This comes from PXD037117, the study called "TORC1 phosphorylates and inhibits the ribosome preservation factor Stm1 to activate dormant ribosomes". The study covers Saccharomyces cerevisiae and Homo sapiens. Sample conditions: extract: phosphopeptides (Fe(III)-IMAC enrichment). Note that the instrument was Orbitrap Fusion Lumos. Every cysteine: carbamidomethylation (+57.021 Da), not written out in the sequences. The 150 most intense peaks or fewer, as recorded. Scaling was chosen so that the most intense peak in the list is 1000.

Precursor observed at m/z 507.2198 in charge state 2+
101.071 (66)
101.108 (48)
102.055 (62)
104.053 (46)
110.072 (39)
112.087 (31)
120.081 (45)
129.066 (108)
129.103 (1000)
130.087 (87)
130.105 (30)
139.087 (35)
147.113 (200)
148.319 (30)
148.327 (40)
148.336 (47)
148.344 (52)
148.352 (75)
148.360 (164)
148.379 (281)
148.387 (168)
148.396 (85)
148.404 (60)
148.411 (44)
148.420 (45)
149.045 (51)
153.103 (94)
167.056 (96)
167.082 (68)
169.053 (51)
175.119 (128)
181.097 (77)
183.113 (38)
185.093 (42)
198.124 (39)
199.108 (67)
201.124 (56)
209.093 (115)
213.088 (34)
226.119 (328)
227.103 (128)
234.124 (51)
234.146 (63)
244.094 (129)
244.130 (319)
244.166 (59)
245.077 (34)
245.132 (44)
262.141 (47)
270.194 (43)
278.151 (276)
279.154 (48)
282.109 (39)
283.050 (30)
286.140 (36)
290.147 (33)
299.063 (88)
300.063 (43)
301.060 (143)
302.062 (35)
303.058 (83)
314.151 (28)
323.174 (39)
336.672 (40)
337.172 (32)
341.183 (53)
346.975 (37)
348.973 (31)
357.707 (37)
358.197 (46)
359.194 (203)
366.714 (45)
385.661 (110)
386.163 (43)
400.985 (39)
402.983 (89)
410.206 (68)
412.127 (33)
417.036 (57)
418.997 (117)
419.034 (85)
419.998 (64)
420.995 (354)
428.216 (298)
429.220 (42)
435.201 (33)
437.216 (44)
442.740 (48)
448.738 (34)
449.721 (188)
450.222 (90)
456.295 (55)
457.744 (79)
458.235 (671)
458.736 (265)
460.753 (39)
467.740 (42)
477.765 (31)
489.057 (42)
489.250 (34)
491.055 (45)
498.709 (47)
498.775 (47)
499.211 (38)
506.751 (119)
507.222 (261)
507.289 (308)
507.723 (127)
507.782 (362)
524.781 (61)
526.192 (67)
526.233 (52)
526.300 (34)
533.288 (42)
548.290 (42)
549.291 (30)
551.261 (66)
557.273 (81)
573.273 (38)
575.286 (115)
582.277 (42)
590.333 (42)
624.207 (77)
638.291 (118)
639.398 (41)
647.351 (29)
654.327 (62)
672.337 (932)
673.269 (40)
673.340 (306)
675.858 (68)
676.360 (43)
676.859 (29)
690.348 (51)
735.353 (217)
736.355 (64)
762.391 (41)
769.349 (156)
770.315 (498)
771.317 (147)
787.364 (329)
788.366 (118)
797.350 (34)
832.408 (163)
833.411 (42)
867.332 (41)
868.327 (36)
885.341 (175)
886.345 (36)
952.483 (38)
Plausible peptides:
  KDPFS[Phospho]PDK (0.99)
Mods: phosphorylation on S5
Formula: C42H65N10O17P
Calculated mass: 1012.4267 Da
Error: -1.6 ppm
Share of listed intensity explained: 50%
Backbone bonds with an ion: 7 of 7
Observed mass: 1012.425 Da
Stretches of unproven order: none
Fragment matches:
mz,ion
147.113,y1
262.141,y2
359.194,y3
526.192,y4
770.315,y6
385.661,y6++
885.341,y7
244.130,b2
341.183,b3
867.332,b7
129.103,y1-H2O
130.087,y1-NH3
428.216,y4-H3PO4
575.286,y5-H3PO4
672.337,y6-H3PO4
336.672,y6-H3PO4++
787.364,y7-H3PO4
226.119,b2-H2O
227.103,b2-NH3
323.174,b3-H2O
557.273,b5-H3PO4
654.327,b6-H3PO4
769.349,b7-H3PO4
101.108,a1
458.235,prec-H3PO4++
498.709,prec-NH3++
507.222,prec++
185.093,int DP-CO
213.088,int DP
245.132,int PF
412.127,int PFS[Phospho]
624.207,int PFS[Phospho]PD
120.081,F immonium
130.105,y1-H2O M+1
337.172,y6-H3PO4++ M+1
386.163,y6++ M+1
429.220,y4-H3PO4 M+1
458.736,prec-H3PO4++ M+1
499.211,prec-NH3++ M+1
507.723,prec++ M+1
673.340,y6-H3PO4 M+1
771.317,y6 M+1
788.366,y7-H3PO4 M+1
868.327,b7 M+1
886.345,y7 M+1